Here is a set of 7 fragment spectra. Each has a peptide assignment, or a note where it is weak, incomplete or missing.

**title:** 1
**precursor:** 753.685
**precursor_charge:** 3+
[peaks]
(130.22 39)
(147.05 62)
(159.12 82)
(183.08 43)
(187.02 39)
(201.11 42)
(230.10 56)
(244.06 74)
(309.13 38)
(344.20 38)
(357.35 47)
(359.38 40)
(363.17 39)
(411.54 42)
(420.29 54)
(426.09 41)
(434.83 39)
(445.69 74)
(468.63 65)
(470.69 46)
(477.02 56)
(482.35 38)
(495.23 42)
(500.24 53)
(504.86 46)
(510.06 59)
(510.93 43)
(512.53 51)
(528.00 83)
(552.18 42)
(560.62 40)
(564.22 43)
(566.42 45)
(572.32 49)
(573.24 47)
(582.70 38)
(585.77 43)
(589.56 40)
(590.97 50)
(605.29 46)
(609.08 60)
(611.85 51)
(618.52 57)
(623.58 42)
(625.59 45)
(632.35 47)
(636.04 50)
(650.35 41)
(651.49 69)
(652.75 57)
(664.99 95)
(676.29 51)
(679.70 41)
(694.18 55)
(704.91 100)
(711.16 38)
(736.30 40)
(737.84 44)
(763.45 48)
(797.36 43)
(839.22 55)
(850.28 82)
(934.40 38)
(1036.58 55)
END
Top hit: no reliable match

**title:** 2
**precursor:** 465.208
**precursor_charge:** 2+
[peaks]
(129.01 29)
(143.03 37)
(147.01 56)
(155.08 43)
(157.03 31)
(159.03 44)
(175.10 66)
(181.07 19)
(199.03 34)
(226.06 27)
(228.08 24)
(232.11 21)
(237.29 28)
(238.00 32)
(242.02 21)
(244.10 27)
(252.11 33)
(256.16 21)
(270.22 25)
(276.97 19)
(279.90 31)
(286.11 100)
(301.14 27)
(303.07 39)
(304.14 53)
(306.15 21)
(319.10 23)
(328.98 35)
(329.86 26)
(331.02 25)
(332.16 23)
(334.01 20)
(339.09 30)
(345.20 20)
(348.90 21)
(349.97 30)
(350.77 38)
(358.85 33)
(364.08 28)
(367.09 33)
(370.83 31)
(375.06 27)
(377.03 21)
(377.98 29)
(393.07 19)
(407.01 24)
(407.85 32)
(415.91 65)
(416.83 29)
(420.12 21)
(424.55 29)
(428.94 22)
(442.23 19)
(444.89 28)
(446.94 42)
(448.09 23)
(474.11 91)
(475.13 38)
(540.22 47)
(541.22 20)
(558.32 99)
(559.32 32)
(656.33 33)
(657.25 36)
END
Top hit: SSVAAAS(ph)TR
Reliability: about even
Alternatives: SSVAAAST(ph)R (less likely); S(ph)SVAAASTR (less likely); SS(ph)VAAASTR (less likely)
Ions assigned (best match):
mz,ion
147.01,a2
157.03,b2-H2O or y1-H2O
175.10,y1 or b2
256.16,b3-H2O
345.20,b4 or y3-H3PO4
558.32,y6-H3PO4
559.32,y6-H3PO4 iso1
656.33,y6
657.25,b8-H3PO4 or y7-H3PO4

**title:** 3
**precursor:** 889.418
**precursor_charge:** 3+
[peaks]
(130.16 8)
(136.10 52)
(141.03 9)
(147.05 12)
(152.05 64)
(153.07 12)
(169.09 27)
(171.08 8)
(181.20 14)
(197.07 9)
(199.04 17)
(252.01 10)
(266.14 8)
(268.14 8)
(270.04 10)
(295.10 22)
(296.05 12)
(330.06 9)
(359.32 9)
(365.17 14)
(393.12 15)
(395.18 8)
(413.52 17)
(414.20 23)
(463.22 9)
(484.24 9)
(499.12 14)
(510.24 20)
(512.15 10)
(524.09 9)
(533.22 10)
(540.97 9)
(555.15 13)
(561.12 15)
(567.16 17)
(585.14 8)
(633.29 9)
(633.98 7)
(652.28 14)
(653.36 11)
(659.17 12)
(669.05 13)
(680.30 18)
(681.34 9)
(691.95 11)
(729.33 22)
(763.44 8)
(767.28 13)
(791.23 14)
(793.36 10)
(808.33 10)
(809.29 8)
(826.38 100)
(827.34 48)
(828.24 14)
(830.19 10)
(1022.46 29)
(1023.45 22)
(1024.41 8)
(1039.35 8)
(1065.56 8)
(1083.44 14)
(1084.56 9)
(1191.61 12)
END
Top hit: no reliable match

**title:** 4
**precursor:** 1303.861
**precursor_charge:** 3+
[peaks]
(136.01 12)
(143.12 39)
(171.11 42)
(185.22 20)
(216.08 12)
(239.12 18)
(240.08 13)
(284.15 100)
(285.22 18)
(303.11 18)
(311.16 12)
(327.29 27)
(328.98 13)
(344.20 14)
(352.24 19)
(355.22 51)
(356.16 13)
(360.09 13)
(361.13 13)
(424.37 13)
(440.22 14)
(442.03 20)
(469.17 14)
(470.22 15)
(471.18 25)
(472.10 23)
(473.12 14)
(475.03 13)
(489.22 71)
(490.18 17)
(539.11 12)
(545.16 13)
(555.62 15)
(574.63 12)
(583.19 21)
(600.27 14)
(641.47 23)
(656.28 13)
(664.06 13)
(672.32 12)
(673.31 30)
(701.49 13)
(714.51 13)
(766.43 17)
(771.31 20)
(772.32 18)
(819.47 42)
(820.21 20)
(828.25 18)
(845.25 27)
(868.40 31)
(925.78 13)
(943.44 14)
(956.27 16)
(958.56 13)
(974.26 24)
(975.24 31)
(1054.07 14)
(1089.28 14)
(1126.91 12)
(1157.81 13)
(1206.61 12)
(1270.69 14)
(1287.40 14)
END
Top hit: unidentified

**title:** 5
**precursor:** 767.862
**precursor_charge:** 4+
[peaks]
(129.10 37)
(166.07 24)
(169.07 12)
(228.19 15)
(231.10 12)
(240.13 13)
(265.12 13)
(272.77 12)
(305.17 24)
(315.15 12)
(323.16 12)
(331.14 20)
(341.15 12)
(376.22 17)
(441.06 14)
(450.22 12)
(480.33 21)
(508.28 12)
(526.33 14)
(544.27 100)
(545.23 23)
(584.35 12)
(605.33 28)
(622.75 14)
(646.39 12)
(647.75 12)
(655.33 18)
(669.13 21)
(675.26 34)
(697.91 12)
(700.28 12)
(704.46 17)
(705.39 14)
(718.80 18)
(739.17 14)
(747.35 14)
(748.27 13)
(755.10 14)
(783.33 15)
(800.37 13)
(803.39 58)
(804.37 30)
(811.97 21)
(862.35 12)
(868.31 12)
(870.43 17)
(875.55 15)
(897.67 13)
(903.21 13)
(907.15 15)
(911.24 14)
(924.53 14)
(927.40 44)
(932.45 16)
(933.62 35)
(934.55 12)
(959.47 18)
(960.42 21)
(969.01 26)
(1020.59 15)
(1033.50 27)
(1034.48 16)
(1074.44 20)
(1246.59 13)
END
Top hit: LKSEGTT(ph)PEKNAASQQDAVTEGAMPAATGK
Reliability: about even
Alternatives: LKS(ph)EGTTPEKNAASQQDAVTEGAMPAATGK (less likely); LKSEGT(ph)TPEKNAASQQDAVTEGAMPAATGK (less likely)
Ions assigned (best match):
mz,ion
129.10,y1-H2O
272.77,y6^2
305.17,y3
376.22,y4
526.33,y6-H2O
544.27,y6
545.23,y6 iso1
584.35,b11-H3PO4^2 or b16^3
655.33,b13-H3PO4^2
675.26,y7
704.46,b13^2
803.39,y9
804.37,y9 iso1
811.97,b15^2
924.53,b17-H2O^2
932.45,y10
933.62,b17^2
959.47,y20^2
969.01,b18^2
1033.50,y11
1034.48,y11 iso1

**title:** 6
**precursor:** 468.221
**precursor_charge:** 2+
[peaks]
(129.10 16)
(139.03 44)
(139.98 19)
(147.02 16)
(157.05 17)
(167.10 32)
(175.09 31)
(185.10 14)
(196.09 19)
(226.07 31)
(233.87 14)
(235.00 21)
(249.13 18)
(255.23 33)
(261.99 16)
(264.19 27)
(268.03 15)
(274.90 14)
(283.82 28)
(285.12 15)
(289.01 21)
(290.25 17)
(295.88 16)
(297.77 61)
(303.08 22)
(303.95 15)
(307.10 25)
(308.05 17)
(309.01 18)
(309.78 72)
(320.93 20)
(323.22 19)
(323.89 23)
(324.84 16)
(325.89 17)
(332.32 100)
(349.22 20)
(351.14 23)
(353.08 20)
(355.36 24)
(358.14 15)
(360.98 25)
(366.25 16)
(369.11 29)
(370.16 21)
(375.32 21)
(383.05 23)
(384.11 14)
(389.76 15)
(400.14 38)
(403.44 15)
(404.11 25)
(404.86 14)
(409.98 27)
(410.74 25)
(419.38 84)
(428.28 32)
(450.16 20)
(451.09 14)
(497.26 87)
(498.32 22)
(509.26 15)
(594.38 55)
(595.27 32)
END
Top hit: SSS(ph)PPPRK
Reliability: highly likely
Ions assigned:
mz,ion
129.10,y1-H2O
147.02,y1 or a2
157.05,b2-H2O
175.09,b2
297.77,y5^2
303.08,y2
332.32,y6-H3PO4^2
400.14,y3
419.38,precursor-H3PO4^2
497.26,y4
498.32,y4 iso1
594.38,y5

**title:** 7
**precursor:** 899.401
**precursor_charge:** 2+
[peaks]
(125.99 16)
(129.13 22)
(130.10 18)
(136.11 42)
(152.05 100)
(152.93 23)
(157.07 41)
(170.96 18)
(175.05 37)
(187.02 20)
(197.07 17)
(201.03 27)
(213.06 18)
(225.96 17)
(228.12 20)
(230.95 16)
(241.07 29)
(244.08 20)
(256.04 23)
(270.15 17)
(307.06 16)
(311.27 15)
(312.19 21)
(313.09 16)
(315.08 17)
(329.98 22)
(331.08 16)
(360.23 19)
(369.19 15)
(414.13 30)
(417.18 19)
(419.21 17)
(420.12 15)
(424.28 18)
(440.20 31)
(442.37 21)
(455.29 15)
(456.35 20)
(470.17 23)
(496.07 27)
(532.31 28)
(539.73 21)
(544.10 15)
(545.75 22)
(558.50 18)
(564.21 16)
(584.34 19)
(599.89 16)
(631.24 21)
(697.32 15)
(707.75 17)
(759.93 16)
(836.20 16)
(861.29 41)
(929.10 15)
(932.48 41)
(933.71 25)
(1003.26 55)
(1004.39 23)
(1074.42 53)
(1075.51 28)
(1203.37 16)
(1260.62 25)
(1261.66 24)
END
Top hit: ALGS(ph)EGEAAATEVDLER
Reliability: almost certain
Ions assigned:
mz,ion
157.07,a2 or y1-H2O
175.05,y1
311.27,b4-H3PO4
417.18,y3
440.20,b5-H3PO4
532.31,y4
631.24,y5
697.32,b8-H3PO4
861.29,y7
932.48,y8
1003.26,y9
1004.39,y9 iso1
1074.42,y10
1075.51,y10 iso1
1203.37,y11
1260.62,y12
1261.66,y12 iso1

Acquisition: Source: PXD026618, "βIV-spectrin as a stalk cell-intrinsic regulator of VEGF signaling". Source species: Mus musculus. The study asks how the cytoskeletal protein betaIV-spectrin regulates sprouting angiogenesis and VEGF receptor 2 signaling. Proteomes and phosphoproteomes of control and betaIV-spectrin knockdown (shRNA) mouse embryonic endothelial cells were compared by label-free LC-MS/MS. Cell lysates in-gel digested with trypsin or in-solution digested with sequential TiO2/Fe-NTA phosphopeptide enrichment (n=3 per group); nanoLC-ESI-MS/MS positive mode on Orbitrap Fusion Lumos; Mascot/Scaffold search, Progenesis label-free quantification. MS/MS acquired on Orbitrap Fusion Lumos. Fragment masses are of low resolution, good to about 0.5 m/z.